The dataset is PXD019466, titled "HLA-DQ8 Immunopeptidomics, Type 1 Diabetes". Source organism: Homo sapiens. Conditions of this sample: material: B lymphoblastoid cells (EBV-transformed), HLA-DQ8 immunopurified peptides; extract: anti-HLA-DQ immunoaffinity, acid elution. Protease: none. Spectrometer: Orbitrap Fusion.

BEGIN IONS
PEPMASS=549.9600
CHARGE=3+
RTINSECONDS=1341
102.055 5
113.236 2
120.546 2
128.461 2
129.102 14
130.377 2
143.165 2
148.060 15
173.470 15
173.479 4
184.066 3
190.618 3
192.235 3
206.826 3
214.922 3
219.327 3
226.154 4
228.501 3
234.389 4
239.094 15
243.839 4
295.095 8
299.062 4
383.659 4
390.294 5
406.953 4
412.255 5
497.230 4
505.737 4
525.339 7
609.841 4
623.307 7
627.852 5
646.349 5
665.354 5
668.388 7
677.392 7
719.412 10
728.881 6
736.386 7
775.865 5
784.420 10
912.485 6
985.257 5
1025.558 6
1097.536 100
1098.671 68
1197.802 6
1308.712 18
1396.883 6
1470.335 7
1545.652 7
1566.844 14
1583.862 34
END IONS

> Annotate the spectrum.
y(1) +E 148.06; y(2) +M(+15.99) 295.10; y(5) +KTV 623.31; y(6) +L 736.39; b(2) +KP 226.15; b(7) 784.42; b(8) +Q 912.49; b(9) +L 1025.56; b(11)^2 +KT 627.85; b(12)^2 +V 677.39; b(12)-H2O^2 668.39; Imm-E 102.06

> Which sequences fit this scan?
KPKATEEQLKTVM(+15.99)E
ID confidence: almost certain, 99%
Next best: none in contention

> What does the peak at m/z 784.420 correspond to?
The peak at m/z 784.420 is b(7): the first 7 residues (KPKATEE), charge 1+.